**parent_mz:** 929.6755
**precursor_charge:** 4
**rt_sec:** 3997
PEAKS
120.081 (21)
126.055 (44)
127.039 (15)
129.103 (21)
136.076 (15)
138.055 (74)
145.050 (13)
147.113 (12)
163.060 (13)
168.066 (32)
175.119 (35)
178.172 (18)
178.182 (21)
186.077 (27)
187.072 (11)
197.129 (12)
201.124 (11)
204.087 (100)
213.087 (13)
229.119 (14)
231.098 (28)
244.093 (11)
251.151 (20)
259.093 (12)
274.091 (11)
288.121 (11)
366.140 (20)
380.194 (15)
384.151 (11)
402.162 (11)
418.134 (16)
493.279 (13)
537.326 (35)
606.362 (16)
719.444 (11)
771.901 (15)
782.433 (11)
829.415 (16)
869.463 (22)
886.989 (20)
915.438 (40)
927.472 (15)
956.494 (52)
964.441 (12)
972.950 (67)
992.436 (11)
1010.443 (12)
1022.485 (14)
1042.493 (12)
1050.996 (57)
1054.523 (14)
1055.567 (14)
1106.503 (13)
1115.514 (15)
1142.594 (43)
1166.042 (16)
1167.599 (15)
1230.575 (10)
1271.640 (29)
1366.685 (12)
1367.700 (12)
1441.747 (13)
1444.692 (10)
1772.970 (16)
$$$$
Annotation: 175.119 [y1] | 537.326 [y4] | 782.433 [y7] | 869.463 [y8] | 956.494 [y9] | 1055.567 [y10] | 1142.594 [y11] | 1271.640 [y12] | 1441.747 [y14] | 771.901 [y15^2] | 829.415 [y16^2] | 915.438 [y18^2] | 972.950 [y19^2] | 1022.485 [y20^2] | 1050.996 [y21^2] | 1115.514 [y22^2] | 1166.042 [y23^2] | 1230.575 [y24^2] | 1367.700 [y13-NH3] | 964.441 [y19-NH3^2] | 1042.493 [y21-NH3^2] | 1106.503 [y22-H2O^2] | 244.093 [b3-H2O] | 402.162 [b5-H2O] | 1010.443 [b11-H2O] | 187.072 [int(EG)] | 201.124 [int(VE-CO)] | 213.087 [int(ET-H2O)] | 229.119 [int(VE)] | 231.098 [int(ET)] | 259.093 [int(EE)] | 288.121 [int(TEG)] | 120.081 [immonium F]
Best hit: SSSSASSFTSVVEETEGVDGDDTGLESVSSSGTPHKR
Probability correct: 0.99
Alternatives: none found
Chemical formula: C150H239N43O67 | Monoisotopic mass: 3714.6616 Da | Intensity explained: 52% | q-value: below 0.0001 | Protein match: Rap1 GTPase-activating protein 1 (Rap1gap, A2ALS5) | Position in protein: 568-604

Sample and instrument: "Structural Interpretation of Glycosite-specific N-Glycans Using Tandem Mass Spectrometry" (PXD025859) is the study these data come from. Conditions of this sample: organism: Mus musculus; material: brain; treatment: untreated; extract: MAX glycopeptide enrichment. Proteolysis was carried out with trypsin. Acquired on Orbitrap Fusion Lumos with HCD.